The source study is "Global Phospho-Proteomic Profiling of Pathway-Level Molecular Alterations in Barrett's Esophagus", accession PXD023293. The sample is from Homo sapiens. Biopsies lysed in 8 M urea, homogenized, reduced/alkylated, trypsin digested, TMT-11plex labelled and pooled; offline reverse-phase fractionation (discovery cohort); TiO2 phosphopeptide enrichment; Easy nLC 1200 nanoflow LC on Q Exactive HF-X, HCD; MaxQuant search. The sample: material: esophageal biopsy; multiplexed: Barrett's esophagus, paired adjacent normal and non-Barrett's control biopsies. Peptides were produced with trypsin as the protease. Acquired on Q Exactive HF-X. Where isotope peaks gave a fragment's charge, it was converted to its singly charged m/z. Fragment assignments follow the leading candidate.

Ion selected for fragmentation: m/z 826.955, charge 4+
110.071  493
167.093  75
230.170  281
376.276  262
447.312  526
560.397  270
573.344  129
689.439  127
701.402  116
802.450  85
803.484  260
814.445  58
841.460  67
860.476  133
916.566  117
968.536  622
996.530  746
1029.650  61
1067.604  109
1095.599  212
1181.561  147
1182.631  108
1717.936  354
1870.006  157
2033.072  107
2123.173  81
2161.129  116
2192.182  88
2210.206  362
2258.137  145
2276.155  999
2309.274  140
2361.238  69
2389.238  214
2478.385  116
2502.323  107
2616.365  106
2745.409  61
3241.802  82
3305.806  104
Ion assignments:
| m/z | ion |
|---|---|
| 376.276 | y1 +K(+229.16) |
| 447.312 | y2 +A |
| 560.397 | y3 +I |
| 689.439 | y4 +E |
| 803.484 | y5 +N |
| 916.566 | y6 +L |
| 1029.650 | y7 +I |
| 2123.173 | y14 |
| 2210.206 | y15 +S |
| 2309.274 | y16 +V |
| 573.344 | b3 +(+229.16)-TLE |
| 701.402 | b4 +Q |
| 802.450 | b5 +T |
| 996.530 | b7 +GH |
| 1095.599 | b8 +V |
| 1182.631 | b9 +S |
| 1870.006 | b13 |
| 2033.072 | b14 +Y |
| 2161.129 | b15 +Q |
| 2276.155 | b16 +D |
| 2389.238 | b17 +I |
| 2502.323 | b18 +L |
| 2616.365 | b19 +N |
| 2745.409 | b20 +E |
| 2192.182 | y15-18 |
| 841.460 | b6-18 |
| 2258.137 | b16-18 |
| 968.536 | a7 |
| 1067.604 | a8 |
| 2361.238 | a17 |
| 110.071 | imm. H |
| 230.170 | whole tag |
Candidate: (+229.16)-TLEQTGHVSSENK(+229.16)YQDILNEIAK(+229.16)
Posterior probability: 0.99
Elemental formula: C136[13C]12H241N34[15N]3O47 | Monoisotopic mass: 3303.7919 Da | Cleavages seen: 16 of 22 | Taxon: Homo sapiens